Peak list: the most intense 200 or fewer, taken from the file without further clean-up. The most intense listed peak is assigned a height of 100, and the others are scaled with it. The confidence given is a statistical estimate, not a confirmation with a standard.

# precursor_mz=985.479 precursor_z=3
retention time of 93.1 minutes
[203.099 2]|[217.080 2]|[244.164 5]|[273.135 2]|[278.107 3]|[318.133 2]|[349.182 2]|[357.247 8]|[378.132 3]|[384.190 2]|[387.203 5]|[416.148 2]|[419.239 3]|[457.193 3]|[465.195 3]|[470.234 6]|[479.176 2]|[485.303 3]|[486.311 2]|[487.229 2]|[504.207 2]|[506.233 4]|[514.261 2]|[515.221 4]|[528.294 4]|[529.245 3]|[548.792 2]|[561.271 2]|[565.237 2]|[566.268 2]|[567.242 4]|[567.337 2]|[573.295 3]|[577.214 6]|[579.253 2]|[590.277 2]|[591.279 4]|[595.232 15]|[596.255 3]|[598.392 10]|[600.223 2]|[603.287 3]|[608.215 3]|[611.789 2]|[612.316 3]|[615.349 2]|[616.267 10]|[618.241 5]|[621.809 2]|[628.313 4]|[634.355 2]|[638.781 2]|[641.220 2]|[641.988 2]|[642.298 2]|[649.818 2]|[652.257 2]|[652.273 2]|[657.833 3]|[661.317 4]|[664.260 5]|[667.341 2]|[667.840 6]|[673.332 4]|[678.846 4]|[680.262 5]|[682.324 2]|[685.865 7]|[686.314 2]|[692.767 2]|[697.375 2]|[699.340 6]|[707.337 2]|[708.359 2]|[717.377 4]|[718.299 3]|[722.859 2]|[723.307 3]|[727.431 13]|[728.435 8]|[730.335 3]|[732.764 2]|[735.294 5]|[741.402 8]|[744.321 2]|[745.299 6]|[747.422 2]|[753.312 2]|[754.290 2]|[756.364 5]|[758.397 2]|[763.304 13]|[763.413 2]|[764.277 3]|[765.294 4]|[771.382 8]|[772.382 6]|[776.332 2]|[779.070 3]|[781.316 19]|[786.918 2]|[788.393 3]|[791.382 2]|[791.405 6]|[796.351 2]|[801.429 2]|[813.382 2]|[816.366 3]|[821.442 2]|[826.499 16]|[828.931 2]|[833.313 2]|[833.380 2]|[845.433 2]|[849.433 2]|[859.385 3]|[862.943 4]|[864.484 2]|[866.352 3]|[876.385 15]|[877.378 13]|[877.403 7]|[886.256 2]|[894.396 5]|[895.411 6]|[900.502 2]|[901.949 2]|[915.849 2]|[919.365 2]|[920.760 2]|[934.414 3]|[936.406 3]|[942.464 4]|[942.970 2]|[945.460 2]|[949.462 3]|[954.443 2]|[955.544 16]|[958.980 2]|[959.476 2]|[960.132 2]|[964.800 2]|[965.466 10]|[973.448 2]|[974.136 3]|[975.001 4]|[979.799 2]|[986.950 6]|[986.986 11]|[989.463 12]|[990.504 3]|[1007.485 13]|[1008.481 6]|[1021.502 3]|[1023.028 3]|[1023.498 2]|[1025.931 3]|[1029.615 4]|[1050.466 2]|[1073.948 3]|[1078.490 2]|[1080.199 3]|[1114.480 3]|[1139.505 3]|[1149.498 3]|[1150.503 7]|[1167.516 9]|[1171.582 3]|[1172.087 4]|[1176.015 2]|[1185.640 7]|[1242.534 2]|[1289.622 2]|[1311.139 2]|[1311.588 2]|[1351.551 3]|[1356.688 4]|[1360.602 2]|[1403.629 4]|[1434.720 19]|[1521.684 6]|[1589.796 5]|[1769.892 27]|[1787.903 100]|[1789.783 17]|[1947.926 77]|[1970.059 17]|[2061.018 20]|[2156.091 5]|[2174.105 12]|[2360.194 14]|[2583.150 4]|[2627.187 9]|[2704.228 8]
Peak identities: {"244.164": "y2 +PK", "357.247": "y3 +L", "485.303": "y4 +Q", "598.392": "y5 +L", "727.431": "y6 +E", "826.499": "y7 +V", "955.544": "y8 +E", "1185.640": "y10 +TE", "717.377": "y12^2 +TM(+15.99)", "1589.796": "y14 +GV", "1787.903": "y16 +PT", "1947.926": "y17 +C(+57.02)", "2061.018": "y18 +L", "2174.105": "y19 +L", "2360.194": "y20 +W", "217.080": "b2 +TD", "318.133": "b3 +T", "595.232": "b5 +YN", "781.316": "b6 +W", "894.396": "b7 +L", "1007.485": "b8 +L", "1167.516": "b9 +C(+57.02)", "1521.684": "b13", "657.833": "y11-18^2", "708.359": "y12-18^2", "1769.892": "y16-18", "965.466": "y17-18^2", "2156.091": "y19-18", "1171.582": "y20-18^2", "577.214": "b5-18", "763.304": "b6-18", "764.277": "b6-17", "876.385": "b7-18", "989.463": "b8-18", "1149.498": "b9-18", "1150.503": "b9-17", "567.242": "a5", "979.799": "precursor-17^3", "378.132": "M(+15.99)TE internal", "387.203": "LLC(+57.02) internal", "479.176": "TM(+15.99)TE internal", "565.237": "TYNW internal", "728.435": "y6 13C", "1008.481": "b8 13C", "1172.087": "y20-18^2 13C"}
Top candidate: TDTYNWLLC(+57.02)PTGVTM(+15.99)TEEVELQLPK, 99%
Elemental formula: C130H204N30O44S2; Intensity explained: 51%; Stretches of unproven order: T1-D2, Y4-N5, P10-T11, G12-V13, T14-M15, T16-E17, P24-K25

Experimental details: The protein sample was treated with trypsin for digestion. For these measurements the instrument was timsTOF Pro.